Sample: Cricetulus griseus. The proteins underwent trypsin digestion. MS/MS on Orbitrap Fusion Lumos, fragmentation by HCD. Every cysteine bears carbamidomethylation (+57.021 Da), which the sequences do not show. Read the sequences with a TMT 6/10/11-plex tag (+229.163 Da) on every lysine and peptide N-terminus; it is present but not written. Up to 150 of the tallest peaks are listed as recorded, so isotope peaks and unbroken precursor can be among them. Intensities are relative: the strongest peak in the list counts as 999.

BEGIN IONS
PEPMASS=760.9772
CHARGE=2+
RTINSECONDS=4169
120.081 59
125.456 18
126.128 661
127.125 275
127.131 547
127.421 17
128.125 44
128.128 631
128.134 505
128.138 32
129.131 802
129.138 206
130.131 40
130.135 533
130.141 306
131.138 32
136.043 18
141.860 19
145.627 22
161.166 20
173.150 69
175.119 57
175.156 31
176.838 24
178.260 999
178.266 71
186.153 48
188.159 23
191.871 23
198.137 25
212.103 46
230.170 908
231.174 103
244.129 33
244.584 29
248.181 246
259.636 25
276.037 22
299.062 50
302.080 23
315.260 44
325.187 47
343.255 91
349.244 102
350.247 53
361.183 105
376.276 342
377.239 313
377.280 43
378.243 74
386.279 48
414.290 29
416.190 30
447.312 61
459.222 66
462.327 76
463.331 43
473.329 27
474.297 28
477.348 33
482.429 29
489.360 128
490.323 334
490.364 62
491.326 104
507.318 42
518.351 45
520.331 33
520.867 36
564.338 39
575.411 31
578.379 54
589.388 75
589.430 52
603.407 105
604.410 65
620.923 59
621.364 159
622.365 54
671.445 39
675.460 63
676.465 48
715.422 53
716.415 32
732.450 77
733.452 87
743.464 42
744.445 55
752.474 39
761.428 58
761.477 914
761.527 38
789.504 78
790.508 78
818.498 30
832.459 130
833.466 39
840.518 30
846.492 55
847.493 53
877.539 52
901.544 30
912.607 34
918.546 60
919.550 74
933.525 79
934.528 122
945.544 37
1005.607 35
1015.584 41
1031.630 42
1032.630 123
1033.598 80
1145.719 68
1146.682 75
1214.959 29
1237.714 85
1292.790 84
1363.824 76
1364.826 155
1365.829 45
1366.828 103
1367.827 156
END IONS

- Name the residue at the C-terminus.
  Lysine, i.e. K.

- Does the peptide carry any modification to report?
  No modification to report.

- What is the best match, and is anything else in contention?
    FLLENSVLK (99%)

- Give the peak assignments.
  imm(F) = 120.081, reporter = 126.128, reporter = 127.125, reporter = 127.131, reporter = 128.125, reporter = 128.128, reporter = 128.134, reporter = 128.138, reporter = 129.131, reporter = 129.138, reporter = 130.131, reporter = 130.135, reporter = 130.141, reporter = 131.138, intact tag = 230.170, intact tag isotope = 231.174, a1 = 349.244, a1 isotope = 350.247, y1 = 376.276, b1 = 377.239, y1 isotope = 377.280, b1 isotope = 378.243, a2 = 462.327, a2 isotope = 463.331, y2 = 489.360, b2 = 490.323, y2 isotope = 490.364, b2 isotope = 491.326, y7-H2O++ = 507.318, a3 = 575.411, b3 = 603.407, b3 isotope = 604.410, y4 = 675.460, y4 isotope = 676.465, b4 = 732.450, y5 = 789.504, y5 isotope = 790.508, a5 = 818.498, b5 = 846.492, b5 isotope = 847.493, y6 = 918.546, b6 = 933.525, y7 = 1031.630
Further peaks fit a co-eluting peptide: LFMPNLVPPKIPDGER (3+, m/z 761.11): y1 = 175.119, y3 = 361.183, b3 = 621.364, b5 = 832.459, b6 = 945.544, y9 = 1237.714